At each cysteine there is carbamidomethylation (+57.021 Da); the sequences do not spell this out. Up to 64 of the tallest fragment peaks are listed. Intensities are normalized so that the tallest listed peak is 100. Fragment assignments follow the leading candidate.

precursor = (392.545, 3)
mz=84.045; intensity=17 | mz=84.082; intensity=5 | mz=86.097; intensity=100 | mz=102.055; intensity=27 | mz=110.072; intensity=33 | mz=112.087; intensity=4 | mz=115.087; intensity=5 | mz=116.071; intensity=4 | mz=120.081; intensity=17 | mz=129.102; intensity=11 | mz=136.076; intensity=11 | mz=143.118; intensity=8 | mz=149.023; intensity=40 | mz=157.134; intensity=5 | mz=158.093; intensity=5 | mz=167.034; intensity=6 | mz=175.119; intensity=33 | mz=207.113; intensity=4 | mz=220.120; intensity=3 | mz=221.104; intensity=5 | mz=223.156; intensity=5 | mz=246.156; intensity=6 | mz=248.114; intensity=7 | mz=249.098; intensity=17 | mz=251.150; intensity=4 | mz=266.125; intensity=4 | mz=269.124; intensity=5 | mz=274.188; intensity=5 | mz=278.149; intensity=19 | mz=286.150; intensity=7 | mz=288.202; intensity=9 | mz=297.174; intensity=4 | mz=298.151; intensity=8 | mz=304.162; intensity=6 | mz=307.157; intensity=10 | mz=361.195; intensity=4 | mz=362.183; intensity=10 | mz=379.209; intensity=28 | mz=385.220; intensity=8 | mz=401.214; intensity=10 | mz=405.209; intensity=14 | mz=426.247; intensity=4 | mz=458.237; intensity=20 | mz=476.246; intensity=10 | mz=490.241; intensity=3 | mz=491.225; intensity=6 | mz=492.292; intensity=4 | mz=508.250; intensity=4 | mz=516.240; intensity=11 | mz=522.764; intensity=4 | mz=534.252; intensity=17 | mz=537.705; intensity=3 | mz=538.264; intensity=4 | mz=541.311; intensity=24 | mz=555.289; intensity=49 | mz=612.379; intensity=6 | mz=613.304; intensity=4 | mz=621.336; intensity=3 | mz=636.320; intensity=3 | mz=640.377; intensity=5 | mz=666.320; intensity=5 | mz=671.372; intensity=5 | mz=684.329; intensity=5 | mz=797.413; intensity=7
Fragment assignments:
| m/z | ion |
|---|---|
| 304.16 | y2+ +RE |
| 401.21 | y3+ +P |
| 458.24 | y4+ +G |
| 555.29 | y5+ +P |
| 278.15 | y5++ |
| 684.33 | y6+ +E |
| 797.41 | y7+ +I |
| 379.21 | b3+ +IQH |
| 492.29 | b4+ +I |
| 621.34 | b5+ +E |
| 286.15 | y2-H2O+ |
| 538.26 | y5-NH3+ |
| 666.32 | y6-H2O+ |
| 522.76 | y9-H2O++ |
| 361.20 | b3-H2O+ |
| 362.18 | b3-NH3+ |
| 223.16 | int(HI-CO) |
| 251.15 | int(HI) |
| 266.13 | int(QH) |
| 508.25 | int(QHIE) |
| 84.05 | imm E-H2O |
| 86.10 | imm L/I |
| 102.06 | imm E |
| 110.07 | imm H |
| 112.09 | imm R-NH3 |
Putative peptide: IQHIEPGPRE (confidence 0.99)
Formula: C51H82N16O16
Bond coverage: 6 of 9
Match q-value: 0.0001
Source protein: General secretion pathway protein D (gspD, Q1D9E0)
Residues: 854-863
Protein's organism: Myxococcus xanthus
Stretches of unproven order: I1-H3, R9-E10

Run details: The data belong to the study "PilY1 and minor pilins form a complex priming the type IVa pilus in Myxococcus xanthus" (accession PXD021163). The sample was prepared from Myxococcus xanthus DK 1622. Sample details: strain: DK1622 derivative. Protein digestion was performed with trypsin. What were the spectra measured on? Q Exactive.